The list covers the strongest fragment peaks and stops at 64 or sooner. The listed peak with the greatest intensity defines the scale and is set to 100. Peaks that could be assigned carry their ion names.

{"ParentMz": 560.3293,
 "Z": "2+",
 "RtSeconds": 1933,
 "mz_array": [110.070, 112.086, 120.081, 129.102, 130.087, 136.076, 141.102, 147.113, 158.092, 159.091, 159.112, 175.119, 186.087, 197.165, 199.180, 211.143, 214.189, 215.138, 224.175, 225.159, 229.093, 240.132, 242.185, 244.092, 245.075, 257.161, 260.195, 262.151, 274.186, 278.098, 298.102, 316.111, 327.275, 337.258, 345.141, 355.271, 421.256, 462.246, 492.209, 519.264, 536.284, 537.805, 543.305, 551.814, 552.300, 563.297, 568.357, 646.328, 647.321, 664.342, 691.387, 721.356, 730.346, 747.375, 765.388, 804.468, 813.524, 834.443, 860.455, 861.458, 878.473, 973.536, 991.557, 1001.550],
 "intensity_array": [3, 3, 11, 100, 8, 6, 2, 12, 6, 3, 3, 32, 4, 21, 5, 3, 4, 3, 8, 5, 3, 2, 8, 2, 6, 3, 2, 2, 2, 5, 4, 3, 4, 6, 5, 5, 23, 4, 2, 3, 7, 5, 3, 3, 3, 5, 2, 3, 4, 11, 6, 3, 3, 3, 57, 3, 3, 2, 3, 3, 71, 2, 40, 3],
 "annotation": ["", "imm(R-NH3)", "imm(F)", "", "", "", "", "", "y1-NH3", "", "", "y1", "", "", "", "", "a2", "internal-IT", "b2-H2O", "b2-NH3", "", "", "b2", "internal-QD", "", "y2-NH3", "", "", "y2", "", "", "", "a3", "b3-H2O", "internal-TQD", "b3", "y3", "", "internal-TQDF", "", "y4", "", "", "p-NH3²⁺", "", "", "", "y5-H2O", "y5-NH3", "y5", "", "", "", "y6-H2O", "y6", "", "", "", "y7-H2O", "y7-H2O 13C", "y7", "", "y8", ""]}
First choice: KLITQDFVR
Conf.: 99%
Calculated monoisotopic mass: 1118.6448 Da; Intensity explained: 58%; Observed mass: 1118.644 Da; Residues the ladder does not order: none

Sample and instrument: Method used for fragmentation: HCD. Material: synthetic peptides.